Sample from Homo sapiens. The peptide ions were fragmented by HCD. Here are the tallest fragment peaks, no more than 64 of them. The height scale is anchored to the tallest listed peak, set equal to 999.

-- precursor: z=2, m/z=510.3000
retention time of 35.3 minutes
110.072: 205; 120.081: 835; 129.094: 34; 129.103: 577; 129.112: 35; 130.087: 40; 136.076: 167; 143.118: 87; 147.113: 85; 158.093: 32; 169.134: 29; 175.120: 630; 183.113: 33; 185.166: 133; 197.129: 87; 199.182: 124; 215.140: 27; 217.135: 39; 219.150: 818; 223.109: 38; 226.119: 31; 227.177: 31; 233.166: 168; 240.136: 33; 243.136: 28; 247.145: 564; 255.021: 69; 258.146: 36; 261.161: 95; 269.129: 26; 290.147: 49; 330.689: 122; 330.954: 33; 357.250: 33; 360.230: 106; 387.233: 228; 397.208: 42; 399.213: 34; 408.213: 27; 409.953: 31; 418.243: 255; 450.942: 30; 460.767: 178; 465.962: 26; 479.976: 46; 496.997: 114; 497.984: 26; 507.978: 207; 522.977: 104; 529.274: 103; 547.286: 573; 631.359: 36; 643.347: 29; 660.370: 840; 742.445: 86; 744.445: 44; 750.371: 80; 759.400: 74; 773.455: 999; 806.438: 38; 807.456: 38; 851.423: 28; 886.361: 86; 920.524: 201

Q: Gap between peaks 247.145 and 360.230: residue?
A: The interval measures 113.085 and matches leucine or isoleucine (L/I), residue mass 113.084.

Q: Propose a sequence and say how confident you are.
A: VFLLEKDR
Probability: 99%
Other candidates: none

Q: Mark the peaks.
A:
| m/z | ion |
|---|---|
| 120.081 | Imm-F |
| 158.093 | y1-NH3 |
| 175.120 | y1 |
| 199.182 | internal LL-CO |
| 215.140 | internal LE-CO |
| 219.150 | a2 |
| 227.177 | internal LL |
| 233.166 | internal FL-CO |
| 240.136 | internal EK-H2O |
| 243.136 | internal LE |
| 247.145 | b2 |
| 258.146 | internal EK |
| 261.161 | internal FL |
| 290.147 | y2 |
| 330.689 | y5 2+ |
| 360.230 | b3 |
| 387.233 | y6 2+ |
| 418.243 | y3 |
| 460.767 | y7 2+ |
| 529.274 | y4-H2O |
| 547.286 | y4 |
| 643.347 | y5-NH3 |
| 660.370 | y5 |
| 773.455 | y6 |
| 920.524 | y7 |

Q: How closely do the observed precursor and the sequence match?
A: Calculated m/z 510.2978 implies an error of +4.2 ppm.